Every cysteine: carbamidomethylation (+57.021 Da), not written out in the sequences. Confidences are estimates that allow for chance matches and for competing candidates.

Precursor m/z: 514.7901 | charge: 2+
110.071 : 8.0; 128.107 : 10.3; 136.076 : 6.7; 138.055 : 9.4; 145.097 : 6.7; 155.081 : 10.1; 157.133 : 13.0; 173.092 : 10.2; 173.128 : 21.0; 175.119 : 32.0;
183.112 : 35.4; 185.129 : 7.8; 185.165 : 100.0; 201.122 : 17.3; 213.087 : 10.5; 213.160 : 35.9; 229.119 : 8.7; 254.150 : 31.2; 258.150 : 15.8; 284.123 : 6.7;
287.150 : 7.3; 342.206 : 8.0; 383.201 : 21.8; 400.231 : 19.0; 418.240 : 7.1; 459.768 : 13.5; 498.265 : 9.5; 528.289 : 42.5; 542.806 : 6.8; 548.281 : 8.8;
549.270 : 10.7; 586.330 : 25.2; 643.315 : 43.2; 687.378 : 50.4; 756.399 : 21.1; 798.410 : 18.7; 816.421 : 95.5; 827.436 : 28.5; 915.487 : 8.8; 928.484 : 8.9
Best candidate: LVETAPGVSR
Certainty: 0.99
Not ruled out: n/a
Modified residues: none
Monoisotopic mass: 1027.5662 Da
Precursor mass error: -0.5 ppm
Intensity explained: 57%
Backbone bonds with an ion: 7 of 9
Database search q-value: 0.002
From protein: Acetyl-CoA:acetoacetyl-CoA transferase, beta subunit (atoA, Q1LP86)
Residues: 191-200
Assignments: 185.17 = a2, 816.42 = y8, 687.38 = y7, 213.16 = b2, 175.12 = y1, 254.15 = PGV internal, 586.33 = y6, 400.23 = y4-H2O, 798.41 = y8-H2O, 258.15 = y5^2, 173.09 = TA internal, 155.08 = PG internal, 498.27 = y5-NH3, 915.49 = y9, 229.12 = VE internal, 418.24 = y4, 145.10 = TA-CO internal
Another precursor seems to contribute: VTALDGAPGAR/2 at m/z 514.28, with 201.12 = b2, 528.29 = y6, 643.32 = y7, 756.40 = y8, 827.44 = y9, 928.48 = y10

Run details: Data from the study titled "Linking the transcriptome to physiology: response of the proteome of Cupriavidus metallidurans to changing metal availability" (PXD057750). The sample is from Cupriavidus metallidurans CH34. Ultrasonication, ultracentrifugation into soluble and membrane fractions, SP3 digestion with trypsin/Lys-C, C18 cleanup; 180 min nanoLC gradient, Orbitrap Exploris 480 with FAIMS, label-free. Conditions of this sample: medium: Tris-buffered mineral salt medium with sodium gluconate. Cleavage enzyme: trypsin. How were the spectra acquired? On Orbitrap Exploris 480, using HCD.